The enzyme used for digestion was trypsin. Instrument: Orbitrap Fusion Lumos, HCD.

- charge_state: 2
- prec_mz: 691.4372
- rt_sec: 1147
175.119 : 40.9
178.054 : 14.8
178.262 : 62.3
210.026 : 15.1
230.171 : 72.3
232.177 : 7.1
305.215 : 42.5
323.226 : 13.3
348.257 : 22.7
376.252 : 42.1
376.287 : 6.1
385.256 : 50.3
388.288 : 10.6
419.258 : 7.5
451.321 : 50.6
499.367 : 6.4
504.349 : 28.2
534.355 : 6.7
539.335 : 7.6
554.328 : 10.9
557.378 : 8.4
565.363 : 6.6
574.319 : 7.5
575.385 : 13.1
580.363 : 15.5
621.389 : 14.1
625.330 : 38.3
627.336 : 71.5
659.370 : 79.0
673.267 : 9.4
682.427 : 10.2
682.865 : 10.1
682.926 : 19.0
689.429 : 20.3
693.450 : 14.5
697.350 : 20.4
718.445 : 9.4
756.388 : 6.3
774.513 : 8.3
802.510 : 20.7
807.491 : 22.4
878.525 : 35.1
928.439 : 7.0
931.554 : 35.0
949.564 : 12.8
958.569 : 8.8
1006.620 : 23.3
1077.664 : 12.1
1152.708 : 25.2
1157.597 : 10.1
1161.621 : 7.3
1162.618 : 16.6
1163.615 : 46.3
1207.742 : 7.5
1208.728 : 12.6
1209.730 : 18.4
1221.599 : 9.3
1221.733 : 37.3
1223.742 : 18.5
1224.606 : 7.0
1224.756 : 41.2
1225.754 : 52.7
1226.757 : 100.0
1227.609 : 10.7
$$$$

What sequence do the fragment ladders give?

Precursor: m/z 691.4372; charge: 2+; neutral mass: 1380.860 Da.

y ladder (C-terminus first), start = water + proton (19.018):
y1 451.321: +432.303 = K(+304.21)
y2 580.363: +129.042 = E
y3 693.450: +113.087 = L/I
y4 807.491: +114.041 = N
y5 878.525: +71.034 = A
Subtract the last y ion from the whole peptide (MH+): 503.34 = possibly A + K(+304.21) (order not shown)

b ions read from the N-terminal end; the starting point is a proton (1.007):
b2 504.349: +503.342 = possibly A + K(+304.21) (order not shown)
b3 575.385: +71.036 = A
b4 689.429: +114.044 = N
b5 802.510: +113.081 = L/I
b6 931.554: +129.044 = E
Spacing between the final b ion and MH+ minus water: 432.30 = K(+304.21)

Together the steps give [gap 503.342]ANLEK(tmtpro), with each open stretch written as its mass. Each L may be isoleucine.

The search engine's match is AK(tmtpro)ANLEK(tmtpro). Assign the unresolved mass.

- AK(tmtpro): calculated 503.339, observed 503.342
The whole peptide comes to 1380.859 Da, against 1380.860 measured.

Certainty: 98%
Identified fragments: y1 = 451.321, y2 = 580.363, y3 = 693.450, y4 = 807.491, y5 = 878.525, b2 = 504.349, b3 = 575.385, b4 = 689.429, b5 = 802.510, b6 = 931.554, b3-H2O = 557.378, a5 = 774.513, precursor-H2O++ = 682.427, precursor-NH3++ = 682.926, cleaved tag = 305.215